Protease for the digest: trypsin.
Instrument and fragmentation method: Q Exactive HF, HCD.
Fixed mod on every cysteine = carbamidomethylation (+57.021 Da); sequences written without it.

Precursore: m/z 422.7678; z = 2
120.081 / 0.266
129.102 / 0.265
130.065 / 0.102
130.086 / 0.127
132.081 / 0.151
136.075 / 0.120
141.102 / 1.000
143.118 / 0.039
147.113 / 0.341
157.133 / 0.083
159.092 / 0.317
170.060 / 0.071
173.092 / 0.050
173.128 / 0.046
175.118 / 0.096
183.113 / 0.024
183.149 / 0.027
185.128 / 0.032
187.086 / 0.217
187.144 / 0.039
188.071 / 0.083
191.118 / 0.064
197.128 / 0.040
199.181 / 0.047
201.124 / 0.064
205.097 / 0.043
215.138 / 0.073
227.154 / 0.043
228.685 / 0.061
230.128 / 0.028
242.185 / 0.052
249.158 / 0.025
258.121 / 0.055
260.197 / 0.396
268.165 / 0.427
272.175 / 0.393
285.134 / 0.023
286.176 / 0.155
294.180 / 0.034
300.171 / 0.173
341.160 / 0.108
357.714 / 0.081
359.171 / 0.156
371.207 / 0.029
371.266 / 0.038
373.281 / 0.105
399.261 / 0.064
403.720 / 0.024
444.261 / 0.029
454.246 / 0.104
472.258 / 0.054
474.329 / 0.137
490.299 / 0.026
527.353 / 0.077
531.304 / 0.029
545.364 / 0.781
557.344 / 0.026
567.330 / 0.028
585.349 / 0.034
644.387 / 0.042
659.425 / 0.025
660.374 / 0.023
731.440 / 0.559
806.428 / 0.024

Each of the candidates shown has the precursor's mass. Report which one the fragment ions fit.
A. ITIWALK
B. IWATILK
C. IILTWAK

B, that is, IWATILK. b and y ions with a match: 5 for A, 9 for B and 2 for C.

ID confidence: 0.99
Ion assignments: y1 147.113; y2 260.197; y3 373.281; y4 474.329; y5 545.364; y6 731.440; b2 300.171; b3 371.207; b4 472.258; y1-18 129.102; y1-17 130.086; y2-18 242.185; y5-18 527.353; y6-17(2+) 357.714; b4-18 454.246; b5-18 567.330; a2 272.175; a4 444.261; internal AT 173.092; internal TI-28 187.144; internal TI-18 197.128; internal TI 215.138; internal ATI-18 268.165; internal ATI 286.176; internal WAT-18 341.160; internal WAT 359.171; internal ATIL 399.261; imm(W) 159.092